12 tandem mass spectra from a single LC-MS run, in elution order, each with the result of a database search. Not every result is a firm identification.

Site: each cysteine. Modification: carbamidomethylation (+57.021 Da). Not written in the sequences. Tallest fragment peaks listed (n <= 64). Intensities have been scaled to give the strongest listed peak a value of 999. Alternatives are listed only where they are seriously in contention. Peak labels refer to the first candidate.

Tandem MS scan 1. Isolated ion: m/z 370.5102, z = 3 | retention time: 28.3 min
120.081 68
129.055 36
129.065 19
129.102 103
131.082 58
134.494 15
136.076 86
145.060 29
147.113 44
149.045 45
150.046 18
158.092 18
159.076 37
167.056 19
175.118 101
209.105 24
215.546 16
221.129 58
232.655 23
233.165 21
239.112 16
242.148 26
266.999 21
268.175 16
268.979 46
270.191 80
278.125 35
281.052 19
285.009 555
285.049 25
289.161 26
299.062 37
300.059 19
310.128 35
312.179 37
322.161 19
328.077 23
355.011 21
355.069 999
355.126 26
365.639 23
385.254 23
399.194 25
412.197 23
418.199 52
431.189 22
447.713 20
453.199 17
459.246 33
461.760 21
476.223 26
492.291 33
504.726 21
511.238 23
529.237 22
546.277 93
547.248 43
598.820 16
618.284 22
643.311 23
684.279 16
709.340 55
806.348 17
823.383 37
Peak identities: 175.118 [y1 +R]; 312.179 [y2 +H]; 459.246 [y3 +F]; 546.277 [y4 +S]; 709.340 [y5 +Y]; 823.383 [y6 +N]; 412.197 [y6^2]; 447.713 [y7^2 +A]; 476.223 [y8^2 +G]; 159.076 [b2 +AS]; 158.092 [y1-NH3]; 806.348 [y6-NH3]; 131.082 [a2]; 120.081 [imm(F)]; 136.076 [imm(Y)]
ID: ASGANYSFHR [fairly confident, 90%]
Modifications: none
Theoretical neutral mass: 1108.5050 Da
Share of listed intensity explained: 20%

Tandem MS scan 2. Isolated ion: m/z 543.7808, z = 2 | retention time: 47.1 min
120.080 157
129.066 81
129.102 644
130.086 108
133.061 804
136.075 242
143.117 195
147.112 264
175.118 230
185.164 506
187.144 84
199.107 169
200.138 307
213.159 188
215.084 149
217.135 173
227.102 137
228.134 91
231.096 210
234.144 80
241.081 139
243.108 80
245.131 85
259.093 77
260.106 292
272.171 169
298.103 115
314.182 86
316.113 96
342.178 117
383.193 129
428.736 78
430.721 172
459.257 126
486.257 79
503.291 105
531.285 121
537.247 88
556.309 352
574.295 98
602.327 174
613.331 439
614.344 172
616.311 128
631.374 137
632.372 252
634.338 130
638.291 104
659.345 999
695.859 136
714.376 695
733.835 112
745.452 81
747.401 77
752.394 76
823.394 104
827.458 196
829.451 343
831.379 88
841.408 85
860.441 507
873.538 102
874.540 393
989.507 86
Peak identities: 147.112 [y1 +K]; 459.257 [y5]; 556.309 [y6 +P]; 613.331 [y7 +G]; 714.376 [y8 +T]; 827.458 [y9 +L]; 129.066 [b2 +GA]; 260.106 [b3 +M]; 129.102 [y1-H2O]; 130.086 [y1-NH3]
ID: GAMLTGPPGTGK [confident, 99%]
Modifications: none
Theoretical neutral mass: 1085.5539 Da
Share of listed intensity explained: 25%

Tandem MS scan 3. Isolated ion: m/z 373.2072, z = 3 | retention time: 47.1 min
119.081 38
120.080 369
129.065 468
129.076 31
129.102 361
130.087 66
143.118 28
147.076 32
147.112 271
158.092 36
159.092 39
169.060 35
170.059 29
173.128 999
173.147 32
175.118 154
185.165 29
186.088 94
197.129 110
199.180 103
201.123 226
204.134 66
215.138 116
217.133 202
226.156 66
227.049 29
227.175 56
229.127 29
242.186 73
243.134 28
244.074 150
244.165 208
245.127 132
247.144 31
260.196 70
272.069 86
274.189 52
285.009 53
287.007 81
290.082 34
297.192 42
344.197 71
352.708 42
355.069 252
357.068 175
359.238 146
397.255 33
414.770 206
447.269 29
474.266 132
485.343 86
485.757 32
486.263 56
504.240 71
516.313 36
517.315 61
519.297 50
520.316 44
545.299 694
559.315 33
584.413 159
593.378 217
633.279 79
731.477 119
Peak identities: 147.112 [y1 +K]; 244.165 [y2 +P]; 485.343 [y4 +IK]; 584.413 [y5 +V]; 731.477 [y6 +F]; 414.770 [y7^2 +P]; 290.082 [b2 +EC]; 129.102 [y1-H2O]; 130.087 [y1-NH3]; 226.156 [y2-H2O]; 272.069 [b2-H2O]; 344.197 [PFV internal]; 120.080 [imm(F)]
ID: ECPFVIKPK [confident, 99%]
Modifications: only the fixed ones
Theoretical neutral mass: 1116.6002 Da
Share of listed intensity explained: 26%

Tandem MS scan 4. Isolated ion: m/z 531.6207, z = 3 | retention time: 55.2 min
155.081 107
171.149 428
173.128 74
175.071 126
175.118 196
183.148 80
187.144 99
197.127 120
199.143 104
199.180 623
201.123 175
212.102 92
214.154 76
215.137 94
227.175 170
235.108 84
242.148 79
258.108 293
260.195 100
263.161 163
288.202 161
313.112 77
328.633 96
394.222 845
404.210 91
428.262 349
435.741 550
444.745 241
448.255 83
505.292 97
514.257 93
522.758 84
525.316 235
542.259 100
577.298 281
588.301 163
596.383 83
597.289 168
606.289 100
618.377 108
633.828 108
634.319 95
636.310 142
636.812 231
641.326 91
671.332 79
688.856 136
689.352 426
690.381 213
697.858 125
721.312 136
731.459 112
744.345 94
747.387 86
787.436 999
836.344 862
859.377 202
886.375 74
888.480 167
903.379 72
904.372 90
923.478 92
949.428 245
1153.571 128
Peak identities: 260.195 [y2 +LK]; 923.478 [y7]; 1153.571 [y9 +TE]; 633.828 [y10^2 +L]; 697.858 [y11^2 +Q]; 747.387 [y12^2 +V]; 199.143 [b2 +VV]; 688.856 [y11-H2O^2]; 689.352 [y11-NH3^2]; 171.149 [a2]
ID: VVQLTEYQKDELK [confident, 99%]
Modifications: none
Theoretical neutral mass: 1591.8457 Da
Share of listed intensity explained: 14%
Another precursor seems to contribute: LLDDAMAADK/2 at m/z 531.76, with 227.175 [b2]; 404.210 [y4]; 606.289 [y6]; 721.312 [y7]; 836.344 [y8]; 949.428 [y9]

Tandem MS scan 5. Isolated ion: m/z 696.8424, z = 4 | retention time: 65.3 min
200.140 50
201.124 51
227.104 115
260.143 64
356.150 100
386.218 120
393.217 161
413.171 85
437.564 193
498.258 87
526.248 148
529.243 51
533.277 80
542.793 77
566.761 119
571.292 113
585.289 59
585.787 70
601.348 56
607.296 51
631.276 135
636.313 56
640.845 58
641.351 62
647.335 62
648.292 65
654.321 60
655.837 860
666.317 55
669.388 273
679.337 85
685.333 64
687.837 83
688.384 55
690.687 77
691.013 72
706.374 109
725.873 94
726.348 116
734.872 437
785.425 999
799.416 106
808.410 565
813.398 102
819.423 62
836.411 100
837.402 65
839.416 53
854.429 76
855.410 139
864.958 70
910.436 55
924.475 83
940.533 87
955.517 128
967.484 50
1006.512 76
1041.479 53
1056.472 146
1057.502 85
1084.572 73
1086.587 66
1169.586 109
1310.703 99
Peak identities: 386.218 [y3 +PNR]; 601.348 [y5 +SK]; 688.384 [y6 +S]; 785.425 [y7 +P]; 393.217 [y7^2]; 955.517 [y9 +GI]; 1084.572 [y10 +E]; 542.793 [y10^2]; 655.837 [y12^2 +PE]; 437.564 [y12^3]; 706.374 [y13^2 +T]; 734.872 [y14^2 +G]; 808.410 [y15^2 +F]; 864.958 [y16^2 +L]; 855.410 [b9]; 1056.472 [b11 +SN]; 585.289 [b12^2 +L]; 647.335 [y12-NH3^2]; 725.873 [y14-H2O^2]; 726.348 [y14-NH3^2]; 799.416 [y15-H2O^2]; 837.402 [b9-H2O]; 227.104 [PE internal]; 260.143 [MK internal]; 356.150 [PEE internal]; 413.171 [PEEG internal]; 585.787 [b12^2 13C]
ID: AMKPPGGESSNLFGTPEEGIPSSKPNR [fairly confident, 90%]
Modifications: none
Theoretical neutral mass: 2783.3548 Da
Share of listed intensity explained: 63%

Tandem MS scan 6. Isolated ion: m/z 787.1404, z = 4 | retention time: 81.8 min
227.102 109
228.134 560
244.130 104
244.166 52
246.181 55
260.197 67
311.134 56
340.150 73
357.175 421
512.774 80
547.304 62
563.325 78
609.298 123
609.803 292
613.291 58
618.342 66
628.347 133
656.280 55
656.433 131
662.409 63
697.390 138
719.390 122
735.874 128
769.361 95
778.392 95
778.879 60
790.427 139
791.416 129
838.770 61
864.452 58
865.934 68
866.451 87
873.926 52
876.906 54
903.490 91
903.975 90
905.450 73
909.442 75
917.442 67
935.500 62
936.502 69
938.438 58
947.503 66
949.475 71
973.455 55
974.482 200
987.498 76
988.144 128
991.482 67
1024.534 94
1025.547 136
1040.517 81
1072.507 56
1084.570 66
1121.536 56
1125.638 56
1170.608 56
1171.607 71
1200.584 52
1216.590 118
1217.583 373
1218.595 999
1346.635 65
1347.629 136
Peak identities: 260.197 [y2 +IK]; 656.433 [y6]; 1125.638 [y10]; 563.325 [y10^2]; 697.390 [y13^2 +GPN]; 903.490 [y17^2]; 838.770 [y24^3]; 987.498 [y28^3]; 876.906 [b17^2]
ID: GKDEAMAIGGHWSPSLDGPNPEKDPSVLIK [tentative, 60%]

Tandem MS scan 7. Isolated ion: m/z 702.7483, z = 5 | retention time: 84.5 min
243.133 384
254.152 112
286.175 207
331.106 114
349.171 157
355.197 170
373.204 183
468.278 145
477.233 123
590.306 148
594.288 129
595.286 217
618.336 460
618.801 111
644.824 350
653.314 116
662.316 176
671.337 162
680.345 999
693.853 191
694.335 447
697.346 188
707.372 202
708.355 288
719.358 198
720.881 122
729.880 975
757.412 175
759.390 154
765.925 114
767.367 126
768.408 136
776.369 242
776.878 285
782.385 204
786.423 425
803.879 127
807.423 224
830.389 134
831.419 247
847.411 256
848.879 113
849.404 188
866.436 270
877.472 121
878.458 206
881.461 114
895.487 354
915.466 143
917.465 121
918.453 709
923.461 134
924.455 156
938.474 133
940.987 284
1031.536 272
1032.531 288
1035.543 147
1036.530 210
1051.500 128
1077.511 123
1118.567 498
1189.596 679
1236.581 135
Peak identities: 1032.531 [y8]; 644.824 [y11^2 +GQA]; 680.345 [y12^2 +A]; 729.880 [y13^2 +V]; 786.423 [y14^2 +L]; 866.436 [y15^2 +C]; 923.461 [y16^2 +N]; 243.133 [b2 +IE]; 1051.500 [b10]; 1236.581 [b12 +GQ]; 662.316 [b13^2 +S]; 776.369 [b15^2 +LD]; 877.472 [y7-H2O]; 671.337 [y12-H2O^2]; 720.881 [y13-H2O^2]; 767.367 [b15-H2O^2]
ID: IETSPSHVAEGQSLDLNCLVAGQAHPQISWHK [fairly confident, 90%]
Modifications: only the fixed ones
Theoretical neutral mass: 3508.7158 Da
Share of listed intensity explained: 33%
Another precursor seems to contribute: TLASLAQELQDSK/2 at m/z 702.37, with 286.175 [b3]; 349.171 [y3]; 373.204 [b4]; 719.358 [y6]; 847.411 [y7]; 918.453 [y8]; 1031.536 [y9]; 1118.567 [y10]; 1189.596 [y11]

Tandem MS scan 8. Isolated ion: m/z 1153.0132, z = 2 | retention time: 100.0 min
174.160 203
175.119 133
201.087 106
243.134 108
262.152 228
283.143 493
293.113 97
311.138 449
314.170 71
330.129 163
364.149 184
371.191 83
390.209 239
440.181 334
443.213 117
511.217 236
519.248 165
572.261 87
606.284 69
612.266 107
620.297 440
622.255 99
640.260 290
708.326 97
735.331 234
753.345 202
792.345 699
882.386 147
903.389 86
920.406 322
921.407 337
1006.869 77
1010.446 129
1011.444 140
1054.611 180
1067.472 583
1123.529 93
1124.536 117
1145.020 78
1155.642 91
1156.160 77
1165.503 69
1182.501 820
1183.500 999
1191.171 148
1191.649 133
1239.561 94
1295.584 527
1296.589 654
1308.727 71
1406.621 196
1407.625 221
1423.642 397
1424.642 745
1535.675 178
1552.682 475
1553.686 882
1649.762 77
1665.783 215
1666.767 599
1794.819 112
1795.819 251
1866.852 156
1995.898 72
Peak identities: 175.119 [y1 +R]; 262.152 [y2 +S]; 390.209 [y3 +Q]; 519.248 [y4 +E]; 620.297 [y5 +T]; 735.331 [y6 +D]; 792.345 [y7 +G]; 920.406 [y8 +Q]; 1067.472 [y9 +F]; 1182.501 [y10 +D]; 1295.584 [y11 +L]; 1423.642 [y12 +Q]; 1552.682 [y13 +E]; 1665.783 [y14 +L]; 1794.819 [y15 +E]; 311.138 [b2 +FY]; 440.181 [b3 +E]; 511.217 [b4 +A]; 640.260 [b5 +E]; 753.345 [b6 +L]; 882.386 [b7 +E]; 1010.446 [b8 +Q]; 1123.529 [b9 +L]; 1406.621 [y12-NH3]; 622.255 [b5-H2O]; 1553.686 [b13-NH3]; 283.143 [a2]; 612.266 [a5]; 201.087 [EA internal]; 243.134 [EL internal]; 293.113 [YE internal]; 314.170 [AEL internal]; 330.129 [EAE internal]; 364.149 [YEA internal]; 371.191 [LEQ internal]; 443.213 [EAEL internal]; 921.407 [y8 13C]; 1011.444 [b8 13C]; 1124.536 [b9 13C]; 1183.500 [y10 13C]; 1296.589 [y11 13C]; 1407.625 [y12-NH3 13C]
ID: FYEAELEQLDFQGDTEQSR [confident, 99%]
Modifications: none
Theoretical neutral mass: 2304.0182 Da
Share of listed intensity explained: 78%

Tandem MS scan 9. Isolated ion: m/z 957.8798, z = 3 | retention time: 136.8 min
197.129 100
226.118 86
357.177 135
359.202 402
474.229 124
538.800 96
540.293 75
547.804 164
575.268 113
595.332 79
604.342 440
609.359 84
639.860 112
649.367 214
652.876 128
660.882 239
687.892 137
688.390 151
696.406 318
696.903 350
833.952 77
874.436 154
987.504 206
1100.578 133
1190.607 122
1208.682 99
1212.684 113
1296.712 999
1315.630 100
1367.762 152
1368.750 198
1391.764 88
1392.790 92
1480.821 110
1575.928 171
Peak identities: 359.202 [y3 +PSR]; 474.229 [y4 +D]; 575.268 [y5 +T]; 874.436 [y8 +DAL]; 987.504 [y9 +L]; 1100.578 [y10 +L]; 1296.712 [y12 +PV]; 1367.762 [y13 +A]; 1480.821 [y14 +I]; 547.804 [b10^2]; 604.342 [b11^2 +I]; 660.882 [b12^2 +L]; 696.406 [b13^2 +A]; 1575.928 [b15 +IA]; 639.860 [y12-H2O^2]; 538.800 [b10-H2O^2]; 595.332 [b11-H2O^2]; 687.892 [b13-NH3^2]; 197.129 [PV internal]; 609.359 [PVLLDA internal]; 688.390 [b13-NH3^2 13C]; 696.903 [b13^2 13C]
ID: QIGSVIRNPEILAIAPVLLDALTDPSR [fairly confident, 90%]
Modifications: none
Theoretical neutral mass: 2870.6229 Da
Share of listed intensity explained: 76%

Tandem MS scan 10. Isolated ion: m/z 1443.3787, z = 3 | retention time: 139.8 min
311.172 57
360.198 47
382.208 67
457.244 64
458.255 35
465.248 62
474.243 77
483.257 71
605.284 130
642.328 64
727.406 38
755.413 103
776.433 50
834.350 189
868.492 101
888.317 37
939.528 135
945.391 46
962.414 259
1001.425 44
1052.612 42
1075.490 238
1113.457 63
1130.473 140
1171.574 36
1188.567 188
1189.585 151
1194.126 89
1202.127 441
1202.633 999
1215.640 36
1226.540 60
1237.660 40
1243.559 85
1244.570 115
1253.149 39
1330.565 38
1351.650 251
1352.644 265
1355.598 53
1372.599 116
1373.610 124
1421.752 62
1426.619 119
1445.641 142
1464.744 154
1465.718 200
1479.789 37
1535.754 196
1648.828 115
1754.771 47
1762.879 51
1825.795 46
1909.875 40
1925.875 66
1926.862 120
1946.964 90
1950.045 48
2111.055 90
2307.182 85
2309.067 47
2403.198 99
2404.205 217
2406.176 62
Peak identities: 360.198 [y3 +NAR]; 474.243 [y4 +N]; 605.284 [y5 +M]; 834.350 [y7 +ND]; 962.414 [y8 +Q]; 1075.490 [y9 +L]; 1188.567 [y10 +L]; 1351.650 [y11 +Y]; 1464.744 [y12 +L]; 1535.754 [y13 +A]; 1648.828 [y14 +L]; 1202.127 [y21^2]; 1001.425 [b8]; 1130.473 [b9 +E]; 1243.559 [b10 +L]; 1372.599 [b11 +E]; 1925.875 [b18]; 945.391 [y8-NH3]; 1171.574 [y10-NH3]; 1113.457 [b9-NH3]; 1226.540 [b10-NH3]; 1355.598 [b11-NH3]; 1426.619 [b12-NH3]; 311.172 [PGGV internal]; 382.208 [PGGVA internal]; 457.244 [PPVY internal]; 483.257 [PGGVAT internal]; 1202.633 [y21^2 13C]; 1244.570 [b10 13C]; 1352.644 [y11 13C]; 1373.610 [b11 13C]
ID: LLDQCENQELEAPGGVATPPVYGQLLALYLLQNDMNNAR [fairly confident, 90%]
Modifications: only the fixed ones
Theoretical neutral mass: 4327.1253 Da
Share of listed intensity explained: 66%

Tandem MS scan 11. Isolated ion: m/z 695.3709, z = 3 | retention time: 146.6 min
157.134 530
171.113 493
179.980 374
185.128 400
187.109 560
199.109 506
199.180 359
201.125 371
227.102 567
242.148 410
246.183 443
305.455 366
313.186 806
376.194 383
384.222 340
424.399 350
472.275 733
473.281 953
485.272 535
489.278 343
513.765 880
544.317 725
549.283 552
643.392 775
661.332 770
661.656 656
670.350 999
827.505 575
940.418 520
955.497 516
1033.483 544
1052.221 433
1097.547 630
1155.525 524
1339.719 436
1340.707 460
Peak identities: 187.109 [y2 +AP]; 185.128 [b2 +AL]; 313.186 [b3 +Q]; 384.222 [b4 +A]; 485.272 [b5 +T]; 955.497 [b10]; 1097.547 [b12 +AA]; 157.134 [a2]
ID: ALQATGGDIQAALELIFAGGAP [fairly confident, 90%]
Modifications: none
Theoretical neutral mass: 2083.0950 Da
Share of listed intensity explained: 22%

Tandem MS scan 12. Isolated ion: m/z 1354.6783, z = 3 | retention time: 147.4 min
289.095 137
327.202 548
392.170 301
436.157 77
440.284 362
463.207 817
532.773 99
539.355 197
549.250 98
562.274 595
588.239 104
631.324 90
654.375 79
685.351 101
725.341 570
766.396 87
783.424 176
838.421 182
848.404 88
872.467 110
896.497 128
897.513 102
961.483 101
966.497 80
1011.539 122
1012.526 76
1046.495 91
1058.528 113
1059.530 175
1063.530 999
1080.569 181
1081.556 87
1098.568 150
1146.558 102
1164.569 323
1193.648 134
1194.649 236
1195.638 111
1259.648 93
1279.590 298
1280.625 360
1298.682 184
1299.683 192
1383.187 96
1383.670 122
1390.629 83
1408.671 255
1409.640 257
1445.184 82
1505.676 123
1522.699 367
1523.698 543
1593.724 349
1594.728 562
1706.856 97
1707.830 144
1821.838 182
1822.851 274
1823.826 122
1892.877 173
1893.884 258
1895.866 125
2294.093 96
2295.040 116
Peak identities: 392.170 [y3 +CGR]; 463.207 [y4 +A]; 562.274 [y5 +V]; 725.341 [y6 +Y]; 838.421 [y7 +L]; 966.497 [y8 +Q]; 1063.530 [y9 +P]; 1164.569 [y10 +T]; 1279.590 [y11 +D]; 1408.671 [y12 +E]; 1522.699 [y13 +N]; 1593.724 [y14 +A]; 1821.838 [y16 +DL]; 1892.877 [y17 +A]; 2294.093 [y20 +CQI]; 327.202 [b3 +NLV]; 440.284 [b4 +L]; 539.355 [b5 +V]; 654.375 [b6 +D]; 783.424 [b7 +E]; 896.497 [b8 +L]; 1011.539 [b9 +D]; 1098.568 [b10 +S]; 1298.682 [b12 +LS]; 1046.495 [y9-NH3]; 1146.558 [y10-H2O]; 1390.629 [y12-H2O]; 1505.676 [y13-NH3]; 1058.528 [y19-H2O^2]; 766.396 [b7-NH3]; 1080.569 [b10-H2O]; 1081.556 [b10-NH3]; 1193.648 [b11-H2O]; 289.095 [CQ internal]; 549.250 [LFCQ internal]; 631.324 [PILFC internal]; 1299.683 [b12 13C]; 1523.698 [y13 13C]; 1594.728 [y14 13C]; 1822.851 [y16 13C]; 1893.884 [y17 13C]
ID: NLVLVDELDSLSPILFCQIADLANEDTPQLYVACGR [confident, 99%]
Modifications: only the fixed ones
Theoretical neutral mass: 4061.0126 Da
Share of listed intensity explained: 78%

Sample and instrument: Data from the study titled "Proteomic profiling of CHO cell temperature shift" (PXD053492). Sample origin: Cricetulus griseus. Proteolytic enzyme: trypsin. Acquisition details: instrument Orbitrap Eclipse, fragmentation HCD.